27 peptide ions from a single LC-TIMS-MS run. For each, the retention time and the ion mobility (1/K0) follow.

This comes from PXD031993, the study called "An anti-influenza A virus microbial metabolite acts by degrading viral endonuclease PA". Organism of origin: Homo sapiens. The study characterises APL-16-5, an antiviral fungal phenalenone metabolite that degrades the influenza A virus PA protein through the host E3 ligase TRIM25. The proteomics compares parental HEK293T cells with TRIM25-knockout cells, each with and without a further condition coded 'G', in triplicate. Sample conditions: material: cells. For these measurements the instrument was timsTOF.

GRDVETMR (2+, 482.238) RT 7.4 min; 1/K0 = 0.837
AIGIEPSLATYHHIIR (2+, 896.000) RT 46.8 min; 1/K0 = 1.185
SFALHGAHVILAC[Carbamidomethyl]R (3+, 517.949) RT 36.5 min; 1/K0 = 0.864
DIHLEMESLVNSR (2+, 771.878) RT 57.1 min; 1/K0 = 1.059
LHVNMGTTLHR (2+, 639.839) RT 20.0 min; 1/K0 = 0.971
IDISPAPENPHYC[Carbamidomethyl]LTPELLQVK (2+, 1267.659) RT 67.8 min; 1/K0 = 1.327
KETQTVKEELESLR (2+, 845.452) RT 29.8 min; 1/K0 = 1.089
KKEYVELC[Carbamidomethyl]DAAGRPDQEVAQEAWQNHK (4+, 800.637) RT 34.0 min; 1/K0 = 1.036
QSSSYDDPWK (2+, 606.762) RT 27.1 min; 1/K0 = 0.913
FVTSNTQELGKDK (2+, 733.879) RT 15.1 min; 1/K0 = 1.066
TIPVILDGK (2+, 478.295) RT 46.5 min; 1/K0 = 0.805
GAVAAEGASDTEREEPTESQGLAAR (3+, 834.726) RT 21.5 min; 1/K0 = 1.037
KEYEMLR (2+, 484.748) RT 14.8 min; 1/K0 = 0.839
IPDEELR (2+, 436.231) RT 19.2 min; 1/K0 = 0.810
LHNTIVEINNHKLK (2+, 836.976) RT 42.5 min; 1/K0 = 1.126
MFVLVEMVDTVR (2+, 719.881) RT 83.4 min; 1/K0 = 0.997
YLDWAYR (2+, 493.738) RT 46.5 min; 1/K0 = 0.810
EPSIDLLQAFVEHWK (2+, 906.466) RT 87.3 min; 1/K0 = 1.187
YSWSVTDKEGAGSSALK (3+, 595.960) RT 33.4 min; 1/K0 = 0.825
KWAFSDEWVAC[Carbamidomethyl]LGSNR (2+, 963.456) RT 67.2 min; 1/K0 = 1.150
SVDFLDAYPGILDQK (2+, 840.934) RT 78.2 min; 1/K0 = 1.104
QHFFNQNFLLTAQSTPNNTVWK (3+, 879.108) RT 68.1 min; 1/K0 = 1.012
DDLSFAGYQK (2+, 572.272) RT 37.2 min; 1/K0 = 0.907
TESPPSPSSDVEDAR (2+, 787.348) RT 18.5 min; 1/K0 = 1.020
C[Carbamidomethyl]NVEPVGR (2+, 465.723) RT 10.2 min; 1/K0 = 0.812
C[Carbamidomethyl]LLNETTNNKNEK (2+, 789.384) RT 11.8 min; 1/K0 = 1.109
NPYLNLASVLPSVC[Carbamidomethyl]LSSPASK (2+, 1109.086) RT 83.0 min; 1/K0 = 1.276